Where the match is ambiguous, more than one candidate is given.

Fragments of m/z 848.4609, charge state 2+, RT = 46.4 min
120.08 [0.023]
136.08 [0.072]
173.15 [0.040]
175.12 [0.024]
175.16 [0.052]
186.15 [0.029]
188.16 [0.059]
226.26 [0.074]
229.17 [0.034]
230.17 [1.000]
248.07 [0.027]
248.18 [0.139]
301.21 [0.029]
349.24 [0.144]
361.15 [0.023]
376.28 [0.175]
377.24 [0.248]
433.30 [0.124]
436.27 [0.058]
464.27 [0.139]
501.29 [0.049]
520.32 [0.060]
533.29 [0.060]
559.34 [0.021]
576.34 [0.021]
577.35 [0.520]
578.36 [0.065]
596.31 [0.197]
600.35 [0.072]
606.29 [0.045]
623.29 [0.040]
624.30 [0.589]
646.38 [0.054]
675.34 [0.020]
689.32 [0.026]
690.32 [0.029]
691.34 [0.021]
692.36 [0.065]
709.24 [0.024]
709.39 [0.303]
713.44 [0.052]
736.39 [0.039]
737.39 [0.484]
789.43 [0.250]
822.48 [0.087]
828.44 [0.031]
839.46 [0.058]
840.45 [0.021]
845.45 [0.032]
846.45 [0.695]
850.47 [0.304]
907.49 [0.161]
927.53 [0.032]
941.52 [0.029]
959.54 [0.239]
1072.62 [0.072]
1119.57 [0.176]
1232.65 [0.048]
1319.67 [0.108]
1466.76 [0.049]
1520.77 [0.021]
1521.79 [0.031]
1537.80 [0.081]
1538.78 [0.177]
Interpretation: (tmt)-FSC(cam)IIGPN(deam)GSGK(tmt)
Reliability: 0.99
Chemical formula: C69[13C]8H124N16[15N]2O22S
Theoretical neutral mass: 1694.9067 Da
Precursor mass error: +0.3 ppm
Explained intensity: 79%
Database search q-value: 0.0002
Measured neutral mass: 1694.907 Da
Peak labels: 120.08: F immonium, 230.17: cleaved tag, 248.07: internal SC(cam), 349.24: a1, 361.15: internal SC(cam)I, 376.28: y1, 377.24: b1, 433.30: y2, 436.27: a2, 464.27: b2, 520.32: y3, 559.34: y4-18, 577.35: y4, 596.31: a3, 606.29: b3-18, 624.30: b3, 709.39: a4, 737.39: b4, 789.43: y6, 822.48: a5, 828.44: y7-18, 846.45: y7, 850.47: b5, 907.49: b6, 941.52: y8-18, 959.54: y8, 1072.62: y9, 1119.57: b8, 1232.65: y10, 1319.67: y11

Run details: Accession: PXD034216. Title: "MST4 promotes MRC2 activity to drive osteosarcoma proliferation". Species: Homo sapiens. The sample: strain: SaOS-2; material: osteosarcoma cells; tmt mix: MST4 overexpression and empty vector control, three replicates each. The digesting enzyme was trypsin. Precursors were fragmented using HCD; instrument: Orbitrap Fusion.